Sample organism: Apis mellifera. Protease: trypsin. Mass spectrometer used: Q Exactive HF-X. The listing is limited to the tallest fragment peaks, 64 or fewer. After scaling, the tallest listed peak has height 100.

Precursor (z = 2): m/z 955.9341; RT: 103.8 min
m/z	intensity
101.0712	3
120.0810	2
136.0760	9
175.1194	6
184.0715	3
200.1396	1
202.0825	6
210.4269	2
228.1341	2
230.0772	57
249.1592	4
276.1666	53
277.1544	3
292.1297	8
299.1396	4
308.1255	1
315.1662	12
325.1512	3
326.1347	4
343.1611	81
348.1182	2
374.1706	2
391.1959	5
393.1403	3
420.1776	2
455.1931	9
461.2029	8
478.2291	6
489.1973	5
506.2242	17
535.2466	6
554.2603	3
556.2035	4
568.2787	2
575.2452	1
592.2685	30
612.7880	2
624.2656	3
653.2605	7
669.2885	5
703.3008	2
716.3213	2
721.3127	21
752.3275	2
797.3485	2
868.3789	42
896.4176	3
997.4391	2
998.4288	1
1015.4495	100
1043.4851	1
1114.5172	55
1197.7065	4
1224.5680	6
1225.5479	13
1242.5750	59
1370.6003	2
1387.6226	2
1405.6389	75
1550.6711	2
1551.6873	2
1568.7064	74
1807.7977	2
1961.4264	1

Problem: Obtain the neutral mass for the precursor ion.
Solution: (m/z − 1.00728) × 2 = 1909.854 Da.

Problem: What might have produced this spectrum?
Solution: NDIYYQVFFEGGSDTR
Estimated confidence: confident

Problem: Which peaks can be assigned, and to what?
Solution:
101.0712	immonium Q
120.0810	immonium F
136.0760	immonium Y
175.1194	y_1+
200.1396	int. QV-CO
202.0825	a_2+
228.1341	int. QV
230.0772	b_2+
249.1592	int. IY-CO
276.1666	y_2+
277.1544	int. IY
292.1297	int. YQ
315.1662	a_3+
325.1512	b_3-H2O+
326.1347	b_3-NH3+
343.1611	b_3+
374.1706	y_3-NH3+
391.1959	y_3+
455.1931	int. YYQ
461.2029	y_4-NH3+
478.2291	y_4+
489.1973	b_4-NH3+
506.2242	b_4+
535.2466	y_5+
554.2603	int. YYQV
568.2787	int. IYYQ
575.2452	y_6-NH3+
592.2685	y_6+
612.7880	y_11-H2O++
669.2885	b_5+
703.3008	y_7-H2O+
721.3127	y_7+
797.3485	b_6+
868.3789	y_8+
896.4176	b_7+
997.4391	y_9-H2O+
998.4288	y_9-NH3+
1015.4495	y_9+
1043.4851	b_8+
1114.5172	y_10+
1224.5680	y_11-H2O+
1225.5479	y_11-NH3+
1242.5750	y_11+
1387.6226	y_12-H2O+
1405.6389	y_12+
1551.6873	y_13-NH3+
1568.7064	y_13+

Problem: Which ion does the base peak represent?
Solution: The peak at m/z 1015.4495 belongs to y_9+, i.e. the last 9 residues (FFEGGSDTR), charge 1+.